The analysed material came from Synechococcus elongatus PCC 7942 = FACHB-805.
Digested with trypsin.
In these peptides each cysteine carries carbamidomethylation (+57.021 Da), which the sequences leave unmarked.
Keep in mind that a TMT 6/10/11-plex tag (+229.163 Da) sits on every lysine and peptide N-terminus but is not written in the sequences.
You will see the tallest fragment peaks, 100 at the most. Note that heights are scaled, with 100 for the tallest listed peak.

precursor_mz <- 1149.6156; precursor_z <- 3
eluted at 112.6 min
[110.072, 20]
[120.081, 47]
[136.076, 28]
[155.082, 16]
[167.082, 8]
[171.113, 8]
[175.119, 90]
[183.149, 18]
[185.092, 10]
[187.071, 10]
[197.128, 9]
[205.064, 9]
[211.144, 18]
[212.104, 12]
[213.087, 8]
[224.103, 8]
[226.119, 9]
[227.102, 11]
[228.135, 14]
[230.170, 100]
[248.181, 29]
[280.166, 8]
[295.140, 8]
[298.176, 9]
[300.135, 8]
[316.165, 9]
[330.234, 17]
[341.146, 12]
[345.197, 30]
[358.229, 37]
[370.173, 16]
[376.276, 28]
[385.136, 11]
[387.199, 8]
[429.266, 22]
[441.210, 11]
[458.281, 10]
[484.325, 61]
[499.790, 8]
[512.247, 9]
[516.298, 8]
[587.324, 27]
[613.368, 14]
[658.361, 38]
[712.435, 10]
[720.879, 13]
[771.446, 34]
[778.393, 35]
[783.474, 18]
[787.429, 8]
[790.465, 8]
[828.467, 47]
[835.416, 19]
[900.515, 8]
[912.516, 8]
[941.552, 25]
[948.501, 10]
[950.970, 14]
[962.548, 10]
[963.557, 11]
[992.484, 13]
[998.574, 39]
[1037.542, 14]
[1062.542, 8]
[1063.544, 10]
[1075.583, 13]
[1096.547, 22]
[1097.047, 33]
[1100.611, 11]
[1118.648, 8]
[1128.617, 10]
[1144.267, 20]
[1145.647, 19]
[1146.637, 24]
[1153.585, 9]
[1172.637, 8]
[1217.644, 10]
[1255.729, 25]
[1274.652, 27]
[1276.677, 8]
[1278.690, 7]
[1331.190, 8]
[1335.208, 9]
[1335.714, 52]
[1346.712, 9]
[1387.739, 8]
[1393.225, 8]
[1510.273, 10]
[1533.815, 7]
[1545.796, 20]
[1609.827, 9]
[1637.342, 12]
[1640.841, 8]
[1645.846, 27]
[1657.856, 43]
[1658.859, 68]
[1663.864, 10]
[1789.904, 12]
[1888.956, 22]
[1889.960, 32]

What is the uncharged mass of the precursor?
Result 3445.825 Da; calc: (m/z − 1.00728) × 3.

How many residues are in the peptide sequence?
Its length is 28 residues.

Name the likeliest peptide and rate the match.
QASFDGINLNLRPEEYDLLELLLSSPDR
Confidence in the match: 0.90

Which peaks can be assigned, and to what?
230.170: intact tag, 175.119: y1, 120.081: imm F, 358.229: b1, 778.393: b5, 1097.047: b17^2 M+1, 1889.960: y16 M+1, 136.076: imm Y, 1645.846: y14-NH3, 1255.729: y11, 1096.547: b17^2, 1888.956: y16, 429.266: b2, 835.416: b6, 330.234: a1, 370.173: y3-NH3, 948.501: b7, 1063.544: b8 M+1, 1335.208: y23^2, 512.247: int(RPEE), 900.515: y8, 516.298: b3, 1062.542: b8, 387.199: y3, 787.429: y7, 1533.815: y13

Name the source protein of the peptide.
Response regulator receiver modulated diguanylate cyclase (Synpcc7942_0151, Q31RY6), residues 147 to 174; the same sequence is also encoded elsewhere (other genes: 2).

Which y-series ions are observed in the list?
y1, y3, y7, y8, y11, y13, y16 and y23.

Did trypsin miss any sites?
No.